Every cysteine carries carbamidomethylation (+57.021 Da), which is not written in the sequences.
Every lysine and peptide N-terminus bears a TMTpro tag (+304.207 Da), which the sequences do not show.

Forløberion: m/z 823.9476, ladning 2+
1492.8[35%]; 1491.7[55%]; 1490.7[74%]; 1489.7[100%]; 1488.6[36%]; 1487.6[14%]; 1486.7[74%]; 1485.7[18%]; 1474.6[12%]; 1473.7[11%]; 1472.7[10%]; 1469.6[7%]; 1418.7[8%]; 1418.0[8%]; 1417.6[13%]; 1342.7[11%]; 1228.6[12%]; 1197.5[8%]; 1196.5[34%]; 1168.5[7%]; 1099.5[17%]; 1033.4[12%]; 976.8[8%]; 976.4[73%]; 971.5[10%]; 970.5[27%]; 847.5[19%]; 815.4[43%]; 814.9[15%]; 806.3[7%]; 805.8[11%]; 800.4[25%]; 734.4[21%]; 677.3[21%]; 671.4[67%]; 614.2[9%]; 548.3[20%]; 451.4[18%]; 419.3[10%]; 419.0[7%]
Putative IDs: {"NEEGLEGYK": "99%"}
PTMs: only the fixed ones; Elemental formula: C60[13C]14H117N13[15N]4O24; Mass error: -0.1 ppm; Explained intensity: 45%; Cleavages seen: 8 of 8; Protein match: Probable helicase HelY (KY5_1432c, A0A291Q3V7); Location: 521-529; Organism: Streptomyces formicae; Precursor neutral mass: 1645.881 Da; Residues the ladder does not order: none
Interpreted peaks:
451.4  y1
671.4  y3
800.4  y4
970.5  y6
1099.5  y7
1228.6  y8
419.3  b1
548.3  b2
677.3  b3
734.4  b4
847.5  b5
976.4  b6
1033.4  b7
1196.5  b8
1168.5  a8
815.4  precursor-H2O++
971.5  y6 13C
1197.5  b8 13C

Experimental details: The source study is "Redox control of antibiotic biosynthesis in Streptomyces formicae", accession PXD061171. Material from Streptomyces formicae was analysed. Sample conditions: material: whole-cell biomass; medium: SFM agar; time: 5 days growth. Cleavage enzyme: trypsin. Mass spectrometer Orbitrap Eclipse, fragmentation CID. Expect fragment mass errors of up to 0.5 m/z.